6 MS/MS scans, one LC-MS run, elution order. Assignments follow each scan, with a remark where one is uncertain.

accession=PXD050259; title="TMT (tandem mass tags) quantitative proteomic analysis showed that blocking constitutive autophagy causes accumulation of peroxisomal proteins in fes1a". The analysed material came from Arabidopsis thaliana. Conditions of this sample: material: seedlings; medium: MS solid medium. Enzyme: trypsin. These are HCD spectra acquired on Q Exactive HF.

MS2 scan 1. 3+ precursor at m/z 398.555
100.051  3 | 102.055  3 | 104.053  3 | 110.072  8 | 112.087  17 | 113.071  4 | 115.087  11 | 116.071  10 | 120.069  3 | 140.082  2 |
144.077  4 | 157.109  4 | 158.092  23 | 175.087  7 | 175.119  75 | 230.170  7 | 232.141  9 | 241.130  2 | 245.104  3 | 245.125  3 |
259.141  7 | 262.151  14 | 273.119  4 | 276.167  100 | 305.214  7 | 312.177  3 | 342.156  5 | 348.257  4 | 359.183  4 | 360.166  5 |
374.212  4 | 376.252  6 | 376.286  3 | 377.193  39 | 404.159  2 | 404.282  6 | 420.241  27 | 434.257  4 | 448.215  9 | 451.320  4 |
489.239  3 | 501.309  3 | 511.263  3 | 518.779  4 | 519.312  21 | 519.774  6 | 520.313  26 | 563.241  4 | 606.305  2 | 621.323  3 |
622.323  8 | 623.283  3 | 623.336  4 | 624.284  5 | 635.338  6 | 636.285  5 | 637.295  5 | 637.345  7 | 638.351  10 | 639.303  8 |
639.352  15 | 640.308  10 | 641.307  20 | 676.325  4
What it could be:
* [TMTpro]-GRLDGESR	0.85
Intensity explained: 27%
Cleavages seen: 5 of 7
Observed mass: 1192.643 Da
Fragment assignments:
100.051  3 unassigned | 102.055  3 immonium E | 104.053  3 unassigned | 110.072  8 unassigned | 112.087  17 immonium R-NH3 | 113.071  4 unassigned | 115.087  11 unassigned | 116.071  10 unassigned | 120.069  3 unassigned | 140.082  2 unassigned |
144.077  4 unassigned | 157.109  4 y1-H2O | 158.092  23 y1-NH3 | 175.087  7 unassigned | 175.119  75 y1 | 230.170  7 unassigned | 232.141  9 unassigned | 241.130  2 unassigned | 245.104  3 unassigned | 245.125  3 y2-NH3 |
259.141  7 unassigned | 262.151  14 y2 | 273.119  4 y5-H2O²⁺ | 276.167  100 unassigned | 305.214  7 whole tag | 312.177  3 unassigned | 342.156  5 unassigned | 348.257  4 unassigned | 359.183  4 unassigned | 360.166  5 unassigned |
374.212  4 unassigned | 376.252  6 unassigned | 376.286  3 unassigned | 377.193  39 unassigned | 404.159  2 unassigned | 404.282  6 unassigned | 420.241  27 unassigned | 434.257  4 unassigned | 448.215  9 y4 | 451.320  4 unassigned |
489.239  3 unassigned | 501.309  3 b2-NH3 | 511.263  3 unassigned | 518.779  4 unassigned | 519.312  21 unassigned | 519.774  6 unassigned | 520.313  26 unassigned | 563.241  4 y5 | 606.305  2 unassigned | 621.323  3 unassigned |
622.323  8 unassigned | 623.283  3 unassigned | 623.336  4 unassigned | 624.284  5 unassigned | 635.338  6 unassigned | 636.285  5 unassigned | 637.295  5 unassigned | 637.345  7 unassigned | 638.351  10 unassigned | 639.303  8 unassigned |
639.352  15 unassigned | 640.308  10 unassigned | 641.307  20 unassigned | 676.325  4 y6

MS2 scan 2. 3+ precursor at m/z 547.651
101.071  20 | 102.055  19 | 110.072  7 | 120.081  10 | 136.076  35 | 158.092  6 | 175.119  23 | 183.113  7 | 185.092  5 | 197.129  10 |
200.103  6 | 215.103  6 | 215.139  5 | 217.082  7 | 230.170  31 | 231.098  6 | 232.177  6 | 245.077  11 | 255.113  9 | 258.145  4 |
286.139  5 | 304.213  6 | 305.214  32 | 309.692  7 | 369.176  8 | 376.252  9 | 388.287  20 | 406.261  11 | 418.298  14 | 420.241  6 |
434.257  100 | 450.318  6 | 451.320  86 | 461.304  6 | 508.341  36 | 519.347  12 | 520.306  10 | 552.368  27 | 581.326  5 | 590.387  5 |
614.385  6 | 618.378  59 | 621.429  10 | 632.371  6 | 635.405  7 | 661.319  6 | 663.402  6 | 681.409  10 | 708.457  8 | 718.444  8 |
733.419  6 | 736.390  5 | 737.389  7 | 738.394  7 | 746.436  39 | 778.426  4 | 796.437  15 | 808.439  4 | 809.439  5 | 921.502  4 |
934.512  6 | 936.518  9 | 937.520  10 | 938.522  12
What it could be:
* [TMTpro]-ELAQVDETK[TMTpro]	0.98
Intensity explained: 54%
Cleavages seen: 7 of 8
Observed mass: 1639.931 Da
Fragment assignments:
101.071  20 immonium Q | 102.055  19 immonium E | 110.072  7 unassigned | 120.081  10 unassigned | 136.076  35 unassigned | 158.092  6 unassigned | 175.119  23 unassigned | 183.113  7 unassigned | 185.092  5 unassigned | 197.129  10 unassigned |
200.103  6 int(AQ) | 215.103  6 int(VD) | 215.139  5 unassigned | 217.082  7 int(DE-CO) | 230.170  31 unassigned | 231.098  6 int(ET) | 232.177  6 unassigned | 245.077  11 int(DE) | 255.113  9 unassigned | 258.145  4 unassigned |
286.139  5 unassigned | 304.213  6 unassigned | 305.214  32 whole tag | 309.692  7 unassigned | 369.176  8 unassigned | 376.252  9 unassigned | 388.287  20 unassigned | 406.261  11 a1 | 418.298  14 unassigned | 420.241  6 unassigned |
434.257  100 b1 | 450.318  6 unassigned | 451.320  86 y1 | 461.304  6 unassigned | 508.341  36 unassigned | 519.347  12 a2 | 520.306  10 unassigned | 552.368  27 y2 | 581.326  5 unassigned | 590.387  5 a3 |
614.385  6 unassigned | 618.378  59 b3 | 621.429  10 unassigned | 632.371  6 unassigned | 635.405  7 unassigned | 661.319  6 unassigned | 663.402  6 y3-H2O | 681.409  10 y3 | 708.457  8 unassigned | 718.444  8 a4 |
733.419  6 unassigned | 736.390  5 unassigned | 737.389  7 unassigned | 738.394  7 unassigned | 746.436  39 b4 | 778.426  4 y4-H2O | 796.437  15 y4 | 808.439  4 unassigned | 809.439  5 unassigned | 921.502  4 unassigned |
934.512  6 unassigned | 936.518  9 unassigned | 937.520  10 unassigned | 938.522  12 unassigned

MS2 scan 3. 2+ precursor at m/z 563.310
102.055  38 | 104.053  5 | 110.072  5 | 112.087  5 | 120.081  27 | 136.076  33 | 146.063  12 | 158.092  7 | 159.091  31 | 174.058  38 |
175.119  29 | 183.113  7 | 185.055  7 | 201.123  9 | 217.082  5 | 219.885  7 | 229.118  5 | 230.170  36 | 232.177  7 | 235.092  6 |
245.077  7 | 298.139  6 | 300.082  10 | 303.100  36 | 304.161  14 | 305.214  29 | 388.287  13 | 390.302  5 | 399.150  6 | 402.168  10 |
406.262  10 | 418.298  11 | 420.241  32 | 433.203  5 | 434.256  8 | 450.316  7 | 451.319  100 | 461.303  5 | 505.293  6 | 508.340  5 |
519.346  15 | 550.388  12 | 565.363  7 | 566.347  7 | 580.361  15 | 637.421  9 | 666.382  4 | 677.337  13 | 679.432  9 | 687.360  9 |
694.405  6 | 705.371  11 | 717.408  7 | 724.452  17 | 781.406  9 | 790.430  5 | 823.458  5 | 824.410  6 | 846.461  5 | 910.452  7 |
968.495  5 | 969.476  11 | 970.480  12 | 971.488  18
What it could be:
* [Acetyl]-MEVSSVK[TMTpro]	0.85
Intensity explained: 35%
Cleavages seen: 6 of 6
Observed mass: 1124.605 Da
Fragment assignments:
102.055  38 immonium E | 104.053  5 immonium M | 110.072  5 unassigned | 112.087  5 unassigned | 120.081  27 unassigned | 136.076  33 unassigned | 146.063  12 a1 | 158.092  7 unassigned | 159.091  31 unassigned | 174.058  38 b1 |
175.119  29 unassigned | 183.113  7 unassigned | 185.055  7 unassigned | 201.123  9 unassigned | 217.082  5 unassigned | 219.885  7 unassigned | 229.118  5 unassigned | 230.170  36 unassigned | 232.177  7 unassigned | 235.092  6 unassigned |
245.077  7 unassigned | 298.139  6 unassigned | 300.082  10 unassigned | 303.100  36 b2 | 304.161  14 unassigned | 305.214  29 whole tag | 388.287  13 unassigned | 390.302  5 unassigned | 399.150  6 unassigned | 402.168  10 b3 |
406.262  10 unassigned | 418.298  11 unassigned | 420.241  32 unassigned | 433.203  5 unassigned | 434.256  8 unassigned | 450.316  7 unassigned | 451.319  100 y1 | 461.303  5 unassigned | 505.293  6 unassigned | 508.340  5 unassigned |
519.346  15 unassigned | 550.388  12 y2 | 565.363  7 unassigned | 566.347  7 unassigned | 580.361  15 unassigned | 637.421  9 y3 | 666.382  4 unassigned | 677.337  13 unassigned | 679.432  9 unassigned | 687.360  9 unassigned |
694.405  6 unassigned | 705.371  11 unassigned | 717.408  7 unassigned | 724.452  17 y4 | 781.406  9 unassigned | 790.430  5 unassigned | 823.458  5 unassigned | 824.410  6 unassigned | 846.461  5 unassigned | 910.452  7 unassigned |
968.495  5 unassigned | 969.476  11 unassigned | 970.480  12 unassigned | 971.488  18 unassigned

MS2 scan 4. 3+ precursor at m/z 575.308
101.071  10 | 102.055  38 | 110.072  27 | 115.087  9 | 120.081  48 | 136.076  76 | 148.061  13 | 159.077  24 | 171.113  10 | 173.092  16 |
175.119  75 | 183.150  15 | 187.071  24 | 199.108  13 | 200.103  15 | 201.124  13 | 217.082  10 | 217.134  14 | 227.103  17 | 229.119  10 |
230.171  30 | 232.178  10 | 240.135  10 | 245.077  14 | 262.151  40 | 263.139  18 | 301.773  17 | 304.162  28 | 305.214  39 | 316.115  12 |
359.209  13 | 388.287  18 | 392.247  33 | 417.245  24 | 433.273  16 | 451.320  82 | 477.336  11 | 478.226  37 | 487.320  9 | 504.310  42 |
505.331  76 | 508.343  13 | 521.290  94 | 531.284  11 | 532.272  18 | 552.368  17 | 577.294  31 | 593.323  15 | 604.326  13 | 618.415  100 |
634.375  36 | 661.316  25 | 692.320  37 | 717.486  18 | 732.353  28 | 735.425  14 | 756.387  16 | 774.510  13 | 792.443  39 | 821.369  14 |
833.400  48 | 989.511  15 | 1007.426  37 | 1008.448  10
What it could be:
* [TMTpro]-SLLVGEEDVSESR	0.99
Intensity explained: 36%
Cleavages seen: 11 of 12
Observed mass: 1722.902 Da
Fragment assignments:
101.071  10 unassigned | 102.055  38 immonium E | 110.072  27 unassigned | 115.087  9 unassigned | 120.081  48 unassigned | 136.076  76 unassigned | 148.061  13 unassigned | 159.077  24 unassigned | 171.113  10 unassigned | 173.092  16 unassigned |
175.119  75 y1 | 183.150  15 unassigned | 187.071  24 unassigned | 199.108  13 unassigned | 200.103  15 unassigned | 201.124  13 unassigned | 217.082  10 unassigned | 217.134  14 unassigned | 227.103  17 unassigned | 229.119  10 unassigned |
230.171  30 unassigned | 232.178  10 unassigned | 240.135  10 unassigned | 245.077  14 unassigned | 262.151  40 y2 | 263.139  18 unassigned | 301.773  17 unassigned | 304.162  28 unassigned | 305.214  39 whole tag | 316.115  12 int(GEE) |
359.209  13 unassigned | 388.287  18 unassigned | 392.247  33 b1 | 417.245  24 unassigned | 433.273  16 unassigned | 451.320  82 unassigned | 477.336  11 a2 | 478.226  37 y4 | 487.320  9 b2-H2O | 504.310  42 unassigned |
505.331  76 b2 | 508.343  13 unassigned | 521.290  94 unassigned | 531.284  11 unassigned | 532.272  18 unassigned | 552.368  17 unassigned | 577.294  31 y5 | 593.323  15 unassigned | 604.326  13 unassigned | 618.415  100 b3 |
634.375  36 unassigned | 661.316  25 unassigned | 692.320  37 y6 | 717.486  18 b4 | 732.353  28 unassigned | 735.425  14 unassigned | 756.387  16 unassigned | 774.510  13 b5 | 792.443  39 unassigned | 821.369  14 y7 |
833.400  48 unassigned | 989.511  15 unassigned | 1007.426  37 y9 | 1008.448  10 unassigned

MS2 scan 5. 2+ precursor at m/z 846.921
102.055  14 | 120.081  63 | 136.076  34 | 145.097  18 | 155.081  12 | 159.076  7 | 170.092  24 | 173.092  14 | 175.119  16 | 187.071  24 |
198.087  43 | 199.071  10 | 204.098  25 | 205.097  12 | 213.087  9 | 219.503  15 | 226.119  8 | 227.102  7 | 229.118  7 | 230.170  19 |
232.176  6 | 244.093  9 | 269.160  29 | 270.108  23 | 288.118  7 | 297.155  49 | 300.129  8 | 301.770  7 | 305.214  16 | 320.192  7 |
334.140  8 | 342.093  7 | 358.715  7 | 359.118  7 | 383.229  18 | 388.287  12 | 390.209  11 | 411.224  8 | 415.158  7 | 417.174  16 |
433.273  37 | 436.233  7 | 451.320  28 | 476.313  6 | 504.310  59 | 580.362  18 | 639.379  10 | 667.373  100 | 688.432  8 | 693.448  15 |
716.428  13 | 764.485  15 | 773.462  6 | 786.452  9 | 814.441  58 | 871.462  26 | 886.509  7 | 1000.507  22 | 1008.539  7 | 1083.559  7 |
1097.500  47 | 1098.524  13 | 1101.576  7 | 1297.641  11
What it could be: unknown
Observed mass: 1691.827 Da

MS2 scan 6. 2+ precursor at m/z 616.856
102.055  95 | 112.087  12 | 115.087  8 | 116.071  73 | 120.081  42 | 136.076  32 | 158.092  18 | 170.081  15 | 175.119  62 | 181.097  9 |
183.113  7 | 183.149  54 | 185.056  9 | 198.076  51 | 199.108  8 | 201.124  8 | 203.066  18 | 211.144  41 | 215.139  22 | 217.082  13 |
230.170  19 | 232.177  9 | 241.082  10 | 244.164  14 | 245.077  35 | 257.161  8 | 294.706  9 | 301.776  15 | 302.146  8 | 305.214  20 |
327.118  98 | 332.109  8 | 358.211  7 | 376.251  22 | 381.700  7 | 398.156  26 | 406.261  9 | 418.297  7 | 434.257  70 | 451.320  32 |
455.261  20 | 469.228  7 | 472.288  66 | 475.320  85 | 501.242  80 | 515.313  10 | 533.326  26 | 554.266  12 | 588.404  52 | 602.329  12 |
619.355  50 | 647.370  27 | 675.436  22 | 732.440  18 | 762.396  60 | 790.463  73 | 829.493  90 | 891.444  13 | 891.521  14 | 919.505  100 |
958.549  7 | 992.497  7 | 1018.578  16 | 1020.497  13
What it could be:
* [TMTpro]-AVISDEVVP	0.98
Intensity explained: 31%
Cleavages seen: 8 of 8
Observed mass: 1231.697 Da
Fragment assignments:
102.055  95 immonium E | 112.087  12 unassigned | 115.087  8 unassigned | 116.071  73 y1 | 120.081  42 unassigned | 136.076  32 unassigned | 158.092  18 unassigned | 170.081  15 unassigned | 175.119  62 unassigned | 181.097  9 unassigned |
183.113  7 unassigned | 183.149  54 unassigned | 185.056  9 unassigned | 198.076  51 unassigned | 199.108  8 unassigned | 201.124  8 unassigned | 203.066  18 unassigned | 211.144  41 unassigned | 215.139  22 y2 | 217.082  13 unassigned |
230.170  19 unassigned | 232.177  9 unassigned | 241.082  10 unassigned | 244.164  14 unassigned | 245.077  35 unassigned | 257.161  8 unassigned | 294.706  9 unassigned | 301.776  15 unassigned | 302.146  8 unassigned | 305.214  20 whole tag |
327.118  98 unassigned | 332.109  8 int(SDE) | 358.211  7 unassigned | 376.251  22 b1 | 381.700  7 unassigned | 398.156  26 unassigned | 406.261  9 unassigned | 418.297  7 unassigned | 434.257  70 unassigned | 451.320  32 unassigned |
455.261  20 unassigned | 469.228  7 unassigned | 472.288  66 unassigned | 475.320  85 b2 | 501.242  80 unassigned | 515.313  10 unassigned | 533.326  26 unassigned | 554.266  12 unassigned | 588.404  52 b3 | 602.329  12 unassigned |
619.355  50 unassigned | 647.370  27 unassigned | 675.436  22 b4 | 732.440  18 unassigned | 762.396  60 unassigned | 790.463  73 b5 | 829.493  90 unassigned | 891.444  13 unassigned | 891.521  14 unassigned | 919.505  100 b6 |
958.549  7 unassigned | 992.497  7 unassigned | 1018.578  16 b7 | 1020.497  13 unassigned
Apparently also in the isolation window: [TMTpro]-EVNDEEPLFPTVR [z=3] - y1 175.119, y4 472.288, b2 533.326, y5 619.355, b3 647.370, y6 732.440, b4 762.396, y7 829.493